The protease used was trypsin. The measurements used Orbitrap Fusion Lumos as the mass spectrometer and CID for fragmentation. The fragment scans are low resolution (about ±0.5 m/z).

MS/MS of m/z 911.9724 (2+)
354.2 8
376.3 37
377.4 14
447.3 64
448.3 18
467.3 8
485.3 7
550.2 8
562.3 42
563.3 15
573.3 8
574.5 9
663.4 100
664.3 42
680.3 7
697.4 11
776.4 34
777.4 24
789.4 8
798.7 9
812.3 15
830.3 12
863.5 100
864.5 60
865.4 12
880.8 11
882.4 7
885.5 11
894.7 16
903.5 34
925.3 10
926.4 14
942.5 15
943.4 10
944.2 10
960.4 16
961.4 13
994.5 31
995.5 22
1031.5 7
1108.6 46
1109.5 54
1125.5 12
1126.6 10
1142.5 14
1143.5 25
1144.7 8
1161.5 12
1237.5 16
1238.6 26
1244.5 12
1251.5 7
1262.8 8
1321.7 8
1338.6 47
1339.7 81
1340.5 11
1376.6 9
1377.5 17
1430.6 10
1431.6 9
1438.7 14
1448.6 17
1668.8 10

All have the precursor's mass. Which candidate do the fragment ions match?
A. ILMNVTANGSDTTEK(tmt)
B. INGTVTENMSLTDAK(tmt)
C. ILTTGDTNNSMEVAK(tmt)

(B)

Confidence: 99%
Assigned peaks: 376.3 y1; 447.3 y2; 448.3 y2 isotope; 467.3 b5-H2O; 485.3 b5; 562.3 y3; 563.3 y3 isotope; 663.4 y4; 664.3 y4 isotope; 697.4 b7-H2O; 776.4 y5; 789.4 y13-H2O++; 812.3 b8-NH3; 863.5 y6; 864.5 y6 isotope; 942.5 b9-H2O; 960.4 b9; 994.5 y7; 995.5 y7 isotope; 1108.6 y8; 1142.5 b11-H2O; 1143.5 b11-NH3; 1144.7 b11-NH3 isotope; 1237.5 y9; 1244.5 b12-NH3; 1321.7 y10-NH3; 1338.6 y10; 1376.6 b13; 1430.6 b14-NH3; 1431.6 b14-NH3 isotope